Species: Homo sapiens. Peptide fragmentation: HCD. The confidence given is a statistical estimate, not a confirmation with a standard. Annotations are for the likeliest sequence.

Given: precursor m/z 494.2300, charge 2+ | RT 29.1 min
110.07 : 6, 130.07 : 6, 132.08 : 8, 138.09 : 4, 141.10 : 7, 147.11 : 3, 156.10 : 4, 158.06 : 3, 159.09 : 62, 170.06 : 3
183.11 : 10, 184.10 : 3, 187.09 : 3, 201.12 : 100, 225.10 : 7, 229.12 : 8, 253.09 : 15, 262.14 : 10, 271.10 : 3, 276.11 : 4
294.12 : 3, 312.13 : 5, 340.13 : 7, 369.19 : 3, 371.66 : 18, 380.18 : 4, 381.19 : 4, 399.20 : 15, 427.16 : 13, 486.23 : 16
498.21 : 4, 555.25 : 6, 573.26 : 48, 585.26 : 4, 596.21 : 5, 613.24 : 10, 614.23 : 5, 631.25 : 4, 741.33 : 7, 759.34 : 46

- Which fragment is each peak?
  147.11 = y1 +K, 262.14 = y2 +D, 399.20 = y3 +H, 486.23 = y4 +S, 573.26 = y5 +S, 759.34 = y6 +W, 380.18 = y6^2, 229.12 = b2 +DL, 381.19 = y3-18, 555.25 = y5-18, 741.33 = y6-18, 371.66 = y6-17^2, 201.12 = a2, 225.10 = int(SH), 253.09 = int(HD), 294.12 = int(SSH-18), 312.13 = int(SSH), 340.13 = int(SHD), 427.16 = int(SSHD), 498.21 = int(WSSH), 110.07 = Imm-H, 159.09 = Imm-W

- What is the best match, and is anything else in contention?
  DLWSSHDK
Assignment confidence: firm

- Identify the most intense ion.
  m/z 201.12, ion a2, the first 2 residues (DL), charge 1+, minus CO.